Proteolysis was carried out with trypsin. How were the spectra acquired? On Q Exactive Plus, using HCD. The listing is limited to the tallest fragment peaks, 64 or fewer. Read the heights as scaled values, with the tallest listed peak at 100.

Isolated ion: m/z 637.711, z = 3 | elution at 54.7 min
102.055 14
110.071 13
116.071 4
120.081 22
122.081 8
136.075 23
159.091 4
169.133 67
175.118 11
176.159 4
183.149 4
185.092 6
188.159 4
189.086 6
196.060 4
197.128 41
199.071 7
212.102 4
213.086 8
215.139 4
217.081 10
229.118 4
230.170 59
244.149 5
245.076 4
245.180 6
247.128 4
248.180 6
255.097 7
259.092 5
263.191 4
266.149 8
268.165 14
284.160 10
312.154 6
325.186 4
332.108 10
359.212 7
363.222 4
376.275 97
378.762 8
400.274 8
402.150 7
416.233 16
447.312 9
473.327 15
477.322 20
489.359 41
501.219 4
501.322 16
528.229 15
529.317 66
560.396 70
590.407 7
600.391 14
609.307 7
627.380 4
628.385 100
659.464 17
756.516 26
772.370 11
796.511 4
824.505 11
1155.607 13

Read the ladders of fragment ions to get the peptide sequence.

The neutral mass calculated from the precursor m/z 637.711 and charge 3+ is 1910.111 Da.

We read the y series from the C-terminus, starting from water plus a proton (19.018):
y1 376.275: +357.257 = K(+229.16)
y2 489.359: +113.084 = L/I
y3 560.396: +71.037 = A
y4 659.464: +99.068 = V
y5 756.516: +97.052 = P
What remains between the final y ion and the whole peptide (MH+)? 1154.60 = a stretch of undetermined residues

Here is the b series, read from the N-terminus and starting from a proton (1.007):
b1 359.212: +358.205 = E with the terminal +229.16
b2 416.233: +57.021 = G
b3 529.317: +113.084 = L/I
b4 628.385: +99.068 = V
b6 824.505: +196.120 = possibly P + V (order not shown)
b? 1155.607: +331.102 = a stretch of undetermined residues

Result: (tmt)-EGLV[196.120][331.102]PVALK(tmt), incomplete where a mass is shown. I and L are not distinguished.

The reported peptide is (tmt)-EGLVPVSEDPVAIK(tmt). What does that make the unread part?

PV weighs 196.121, for the gap of 196.120.
SED weighs 331.102, for the gap of 331.102.
Whole peptide: calculated 1910.113 Da, measured 1910.111.

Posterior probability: 99%
Assigned peaks:
E immonium	102.055
internal-VP-CO	169.133
internal-DP-CO	185.092
internal-SE-CO	189.086
internal-VP	197.128
internal-SE-H2O	199.071
internal-DP	213.086
internal-SE	217.081
intact tag	230.170
internal-ED	245.076
y2(2+)	245.180
internal-PVS-H2O	266.149
internal-PVA	268.165
internal-PVS	284.160
internal-DPV	312.154
internal-SED	332.108
b1	359.212
y1	376.275
y5(2+)	378.762
b2	416.233
y2	489.359
a3	501.322
internal-PVSED	528.229
b3	529.317
y3	560.396
a4	600.391
b4	628.385
y4	659.464
y5	756.516
a6	796.511
b6	824.505
b9	1155.607